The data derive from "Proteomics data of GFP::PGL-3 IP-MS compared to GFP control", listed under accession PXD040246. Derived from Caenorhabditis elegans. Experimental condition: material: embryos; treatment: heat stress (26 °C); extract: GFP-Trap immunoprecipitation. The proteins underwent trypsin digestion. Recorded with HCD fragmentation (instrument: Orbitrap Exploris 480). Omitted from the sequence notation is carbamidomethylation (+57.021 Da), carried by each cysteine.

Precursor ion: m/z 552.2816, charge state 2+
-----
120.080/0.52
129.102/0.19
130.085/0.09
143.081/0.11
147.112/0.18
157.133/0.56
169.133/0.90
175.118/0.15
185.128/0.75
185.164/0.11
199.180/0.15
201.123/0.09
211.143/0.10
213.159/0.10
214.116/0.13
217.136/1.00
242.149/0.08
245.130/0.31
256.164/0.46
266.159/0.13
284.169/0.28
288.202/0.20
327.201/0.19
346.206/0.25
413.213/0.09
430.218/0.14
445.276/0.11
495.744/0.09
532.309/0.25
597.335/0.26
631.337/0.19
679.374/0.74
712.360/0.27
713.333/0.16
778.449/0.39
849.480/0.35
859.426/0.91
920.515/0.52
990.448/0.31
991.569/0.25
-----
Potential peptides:
1) LMFDALEHK | 0.99
Monoisotopic mass: 1102.5481 Da | Precursor mass error: +0.5 ppm | Explained intensity: 36% | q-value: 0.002 | Protein: Ubiquitin carboxyl-terminal hydrolase 47 (CELE_T05H10.1, Q22240) | Species: Caenorhabditis elegans | Neutral mass: 1102.549 Da | Order not fixed by the main ion series: L1-M2, A5-L6
Explained peaks:
-----
120.080/0.52 F immonium
129.102/0.19 y1-H2O
130.085/0.09 y1-NH3
143.081/0.11 unassigned
147.112/0.18 y1
157.133/0.56 unassigned
169.133/0.90 unassigned
175.118/0.15 unassigned
185.128/0.75 unassigned
185.164/0.11 unassigned
199.180/0.15 unassigned
201.123/0.09 unassigned
211.143/0.10 unassigned
213.159/0.10 unassigned
214.116/0.13 unassigned
217.136/1.00 a2
242.149/0.08 unassigned
245.130/0.31 b2
256.164/0.46 unassigned
266.159/0.13 y2-H2O
284.169/0.28 y2
288.202/0.20 unassigned
327.201/0.19 unassigned
346.206/0.25 unassigned
413.213/0.09 y3
430.218/0.14 y7++
445.276/0.11 unassigned
495.744/0.09 unassigned
532.309/0.25 unassigned
597.335/0.26 y5
631.337/0.19 unassigned
679.374/0.74 unassigned
712.360/0.27 y6
713.333/0.16 unassigned
778.449/0.39 unassigned
849.480/0.35 unassigned
859.426/0.91 y7
920.515/0.52 unassigned
990.448/0.31 unassigned
991.569/0.25 unassigned
-----